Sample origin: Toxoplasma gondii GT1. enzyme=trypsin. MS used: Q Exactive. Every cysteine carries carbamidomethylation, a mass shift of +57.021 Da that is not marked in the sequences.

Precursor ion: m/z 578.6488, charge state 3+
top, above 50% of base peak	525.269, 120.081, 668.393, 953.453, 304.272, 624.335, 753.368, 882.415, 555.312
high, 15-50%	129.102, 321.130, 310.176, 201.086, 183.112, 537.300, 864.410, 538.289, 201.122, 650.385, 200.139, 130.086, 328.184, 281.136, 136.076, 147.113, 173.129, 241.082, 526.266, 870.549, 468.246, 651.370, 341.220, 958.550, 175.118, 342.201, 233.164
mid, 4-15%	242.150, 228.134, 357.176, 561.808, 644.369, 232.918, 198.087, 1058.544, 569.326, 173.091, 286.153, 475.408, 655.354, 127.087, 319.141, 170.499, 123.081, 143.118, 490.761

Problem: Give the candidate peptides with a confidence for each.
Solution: {"QVVLDLLAEEVGSAYK": 0.99}

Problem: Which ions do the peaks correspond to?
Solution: [(129.102, "y1-H2O"), (130.086, "y1-NH3"), (136.076, "Y immonium"), (147.113, "y1"), (173.091, "int AE-CO"), (200.139, "a2"), (201.086, "int AE"), (228.134, "b2"), (310.176, "y2"), (328.184, "int VLD"), (342.201, "int LDL"), (468.246, "y4"), (525.269, "y5"), (537.300, "b5-H2O"), (538.289, "b5-NH3"), (555.312, "b5"), (624.335, "y6"), (650.385, "b6-H2O"), (651.370, "b6-NH3"), (668.393, "b6"), (753.368, "y7"), (864.410, "y8-H2O"), (882.415, "y8"), (953.453, "y9")]

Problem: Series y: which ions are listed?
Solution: y1, y2, y4, y5, y6, y7, y8 and y9.

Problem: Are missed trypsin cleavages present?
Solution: Missed sites: 0.